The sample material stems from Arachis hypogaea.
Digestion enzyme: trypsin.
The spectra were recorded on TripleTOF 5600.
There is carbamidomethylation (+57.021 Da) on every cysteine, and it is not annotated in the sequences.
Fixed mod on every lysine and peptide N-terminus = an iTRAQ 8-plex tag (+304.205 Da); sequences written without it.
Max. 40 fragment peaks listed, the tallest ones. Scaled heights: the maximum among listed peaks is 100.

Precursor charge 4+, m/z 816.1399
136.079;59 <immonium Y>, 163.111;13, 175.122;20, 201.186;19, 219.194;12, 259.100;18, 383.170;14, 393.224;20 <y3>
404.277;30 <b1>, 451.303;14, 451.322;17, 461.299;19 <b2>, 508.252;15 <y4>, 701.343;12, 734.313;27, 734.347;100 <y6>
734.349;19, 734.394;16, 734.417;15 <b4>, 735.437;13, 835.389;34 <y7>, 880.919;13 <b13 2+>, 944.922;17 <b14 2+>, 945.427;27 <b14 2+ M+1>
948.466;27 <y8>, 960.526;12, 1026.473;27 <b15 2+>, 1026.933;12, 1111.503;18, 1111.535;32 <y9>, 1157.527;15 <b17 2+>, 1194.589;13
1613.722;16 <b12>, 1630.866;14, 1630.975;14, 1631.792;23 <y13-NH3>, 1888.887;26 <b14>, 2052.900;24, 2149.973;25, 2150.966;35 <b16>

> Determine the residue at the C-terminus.
R = arginine.

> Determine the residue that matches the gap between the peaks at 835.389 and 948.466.
Subtraction gives 113.077, which matches the residue mass of leucine or isoleucine (L/I) (113.084).

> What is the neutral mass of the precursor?
3260.530 Da = 4 × (m/z − 1.00728).

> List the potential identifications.
VGWSEESNPEHGFQYVYLTPEDFAR (prob. 99%)

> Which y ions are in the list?
y3, y4, y6, y7, y8 and y9.

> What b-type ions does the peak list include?
b1, b2, b4, b12, b13, b14, b15, b16 and b17.